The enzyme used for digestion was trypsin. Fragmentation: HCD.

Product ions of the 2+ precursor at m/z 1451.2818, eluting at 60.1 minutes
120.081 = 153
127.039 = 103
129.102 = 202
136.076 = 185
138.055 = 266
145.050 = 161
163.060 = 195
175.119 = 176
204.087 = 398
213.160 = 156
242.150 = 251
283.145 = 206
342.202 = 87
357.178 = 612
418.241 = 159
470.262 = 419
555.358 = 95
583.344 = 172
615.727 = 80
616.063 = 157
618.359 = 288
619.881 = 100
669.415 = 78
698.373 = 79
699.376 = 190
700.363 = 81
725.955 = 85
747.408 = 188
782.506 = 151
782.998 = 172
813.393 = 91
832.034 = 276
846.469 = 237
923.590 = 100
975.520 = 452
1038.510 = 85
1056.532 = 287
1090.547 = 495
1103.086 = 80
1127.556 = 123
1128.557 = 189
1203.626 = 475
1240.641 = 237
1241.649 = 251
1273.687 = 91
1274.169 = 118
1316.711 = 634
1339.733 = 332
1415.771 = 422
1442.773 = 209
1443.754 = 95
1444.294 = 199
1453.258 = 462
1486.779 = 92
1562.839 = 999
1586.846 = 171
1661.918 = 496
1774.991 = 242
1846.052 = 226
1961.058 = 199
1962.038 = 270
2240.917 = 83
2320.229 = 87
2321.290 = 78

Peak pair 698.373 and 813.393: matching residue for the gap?
gap=115.020; residue=aspartate (D); residue mass=115.027

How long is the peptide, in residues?
It contains 26 residues.

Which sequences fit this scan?
IQDLIDDKDALVFVLIDEVESLTAAR (almost certain)

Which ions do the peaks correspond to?
immonium F 120.081
y1 175.119
int LV 213.160
b2 242.150
int DLI 342.202
b3 357.178
y4 418.241
b4 470.262
b5 583.344
y6 618.359
b6 698.373
y13-H2O++ 699.376
y7 747.408
b7 813.393
y8 846.469
y9 975.520
b9-H2O 1038.510
b9 1056.532
y10 1090.547
b10 1127.556
y11 1203.626
b11 1240.641
b11 13C 1241.649
y12 1316.711
b12 1339.733
y13 1415.771
parent-NH3++ 1442.773
b13 1486.779
y14 1562.839
y15 1661.918
y16 1774.991
y17 1846.052
y18 1961.058

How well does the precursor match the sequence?
The computed m/z is 1451.2764; the error is therefore +3.7 ppm.

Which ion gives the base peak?
The signal at m/z 1562.839 is annotated y14: the last 14 residues (FVLIDEVESLTAAR), charge 1+.

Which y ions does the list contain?
y1, y4, y6, y7, y8, y9, y10, y11, y12, y13, y14, y15, y16, y17 and y18.

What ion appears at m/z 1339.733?
m/z 1339.733: b12, the first 12 residues (IQDLIDDKDALV), charge 1+.